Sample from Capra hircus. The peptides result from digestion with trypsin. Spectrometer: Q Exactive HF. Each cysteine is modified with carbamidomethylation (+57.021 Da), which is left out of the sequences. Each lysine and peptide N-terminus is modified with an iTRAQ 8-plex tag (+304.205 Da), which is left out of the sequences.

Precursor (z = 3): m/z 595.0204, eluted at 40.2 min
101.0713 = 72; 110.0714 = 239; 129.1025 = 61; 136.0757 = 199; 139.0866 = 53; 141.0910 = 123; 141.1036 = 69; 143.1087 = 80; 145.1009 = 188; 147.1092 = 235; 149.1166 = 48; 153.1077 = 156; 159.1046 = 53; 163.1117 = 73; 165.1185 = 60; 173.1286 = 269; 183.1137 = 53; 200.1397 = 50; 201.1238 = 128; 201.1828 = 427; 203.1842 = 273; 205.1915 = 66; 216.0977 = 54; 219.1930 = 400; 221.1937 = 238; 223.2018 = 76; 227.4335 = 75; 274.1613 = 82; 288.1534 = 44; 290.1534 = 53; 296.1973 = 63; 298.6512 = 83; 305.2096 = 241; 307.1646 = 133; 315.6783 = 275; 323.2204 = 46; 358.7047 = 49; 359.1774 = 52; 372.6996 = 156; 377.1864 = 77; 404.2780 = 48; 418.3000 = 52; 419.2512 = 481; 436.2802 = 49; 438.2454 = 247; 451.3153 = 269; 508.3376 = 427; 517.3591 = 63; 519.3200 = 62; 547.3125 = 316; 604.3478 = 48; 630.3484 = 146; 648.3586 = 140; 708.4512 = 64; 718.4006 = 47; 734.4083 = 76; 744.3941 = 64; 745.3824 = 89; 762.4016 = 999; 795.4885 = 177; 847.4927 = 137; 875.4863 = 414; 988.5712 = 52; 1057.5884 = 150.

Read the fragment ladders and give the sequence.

The 3+ precursor at m/z 595.0204 corresponds to a neutral mass of 1782.039 Da.

y-ion series, C-terminus onward, starting at 19.018 (water plus a proton):
y1 451.3153: +432.2975 = K(+304.21)
y2 508.3376: +57.0223 = G
y4 708.4512: +200.1136 = possibly L/I + S, or T + V (order not shown)
y5 795.4885: +87.0373 = S
Taking the last y ion from MH+ leaves 987.56 = a gap that this step does not resolve

The b ions, taken from the N-terminus, build up from a proton (1.007):
b1 419.2512: +418.2439 = N with the terminal +304.21
b2 547.3125: +128.0613 = Q
b3 648.3586: +101.0461 = T
b4 762.4016: +114.0430 = N
b5 875.4863: +113.0847 = L/I
b6 988.5712: +113.0849 = L/I

From these steps alone: NQTNLLS[200.1136 Da]GK. Leu and Ile weigh the same, so both are written L.

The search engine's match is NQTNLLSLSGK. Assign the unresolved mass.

LS weighs 200.116, for the gap of 200.1136.
Peptide mass: 1782.046 Da (calculated).

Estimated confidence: high, 99%
Annotation:
- immonium Q, 101.0713
- int. SLS, 288.1534
- whole tag, 305.2096
- b1, 419.2512
- y1, 451.3153
- y2, 508.3376
- a2, 519.3200
- b2, 547.3125
- b3-H2O, 630.3484
- b3, 648.3586
- y4, 708.4512
- a4, 734.4083
- b4-H2O, 744.3941
- b4-NH3, 745.3824
- b4, 762.4016
- y5, 795.4885
- a5, 847.4927
- b5, 875.4863
- b6, 988.5712
- b7-H2O, 1057.5884